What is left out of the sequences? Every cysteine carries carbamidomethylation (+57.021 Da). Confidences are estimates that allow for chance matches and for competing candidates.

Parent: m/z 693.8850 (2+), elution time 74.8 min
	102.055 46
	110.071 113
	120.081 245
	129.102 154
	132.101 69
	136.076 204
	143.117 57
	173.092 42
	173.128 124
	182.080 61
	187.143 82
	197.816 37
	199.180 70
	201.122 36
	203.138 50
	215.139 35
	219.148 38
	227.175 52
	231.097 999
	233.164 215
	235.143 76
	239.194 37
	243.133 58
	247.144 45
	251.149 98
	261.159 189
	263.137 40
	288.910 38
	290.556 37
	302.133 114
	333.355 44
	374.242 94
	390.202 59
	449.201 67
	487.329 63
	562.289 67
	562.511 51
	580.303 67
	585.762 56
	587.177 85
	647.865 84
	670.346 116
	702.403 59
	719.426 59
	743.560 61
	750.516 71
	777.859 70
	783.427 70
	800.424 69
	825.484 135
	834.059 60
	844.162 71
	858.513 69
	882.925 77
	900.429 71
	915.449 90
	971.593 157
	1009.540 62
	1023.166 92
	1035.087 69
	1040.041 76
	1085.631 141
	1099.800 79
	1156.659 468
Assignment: FLLLKGADINAPD (confidence 99%)
PTMs: none
Formula: C64H103N15O19
Backbone bonds with an ion: 7 of 12
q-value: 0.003
Protein match: Myotrophin (MTPN, P58546)
Position in protein: 53-65
Precursor neutral mass: 1385.755 Da
Stretches of unproven order: F1-L2, K5-D8, P12-D13
Annotated peaks: {"120.081": "immonium F", "199.180": "int LL-CO", "227.175": "int LL", "231.097": "y2", "233.164": "a2", "261.159": "b2", "302.133": "y3", "374.242": "b3", "487.329": "b4", "858.513": "b8", "900.429": "y9", "971.593": "b9", "1085.631": "b10", "1156.659": "b11"}

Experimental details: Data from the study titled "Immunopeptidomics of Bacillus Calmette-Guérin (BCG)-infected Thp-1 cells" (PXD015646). Was there a digestion step? No, the peptides were measured without protease treatment. The experiment used Orbitrap Fusion Lumos as its mass spectrometer.